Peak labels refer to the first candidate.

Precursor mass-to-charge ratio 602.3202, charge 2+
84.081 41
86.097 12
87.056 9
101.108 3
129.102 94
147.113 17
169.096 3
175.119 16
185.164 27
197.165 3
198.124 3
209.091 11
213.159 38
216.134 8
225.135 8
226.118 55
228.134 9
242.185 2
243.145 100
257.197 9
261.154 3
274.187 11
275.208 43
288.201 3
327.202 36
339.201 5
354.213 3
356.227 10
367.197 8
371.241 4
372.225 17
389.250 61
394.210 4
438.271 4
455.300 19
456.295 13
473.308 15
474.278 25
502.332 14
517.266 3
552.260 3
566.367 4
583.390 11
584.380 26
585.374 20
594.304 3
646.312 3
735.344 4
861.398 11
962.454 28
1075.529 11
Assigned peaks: 84.08 is immonium K-17; 86.10 is immonium L/I; 87.06 is immonium N; 101.11 is a1; 175.12 is y1; 242.19 is b2; 517.27 is y4; 646.31 is y5; 861.40 is y7; 962.45 is y8; 1075.53 is y9
Suggested sequence: KLTSQEINDR [probable]
Monoisotopic mass: 1202.6255 Da
Precursor error: +0.3 ppm
Matched intensity: 16%
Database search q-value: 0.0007
Organism: Saccharomyces cerevisiae
Observed mass: 1202.626 Da
Order not fixed by the main ion series: S4-Q5, I7-D9

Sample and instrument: In terms of species, the sample is from Saccharomyces cerevisiae. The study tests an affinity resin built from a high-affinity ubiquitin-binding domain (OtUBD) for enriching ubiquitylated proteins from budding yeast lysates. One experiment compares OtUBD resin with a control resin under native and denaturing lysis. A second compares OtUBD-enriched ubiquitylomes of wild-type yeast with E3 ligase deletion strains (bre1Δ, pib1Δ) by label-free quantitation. The sample: material: whole cell lysate, affinity pulldown eluate; medium: YPD; time: mid-exponential phase. The digest was prepared with trypsin. The instrument used was Q Exactive.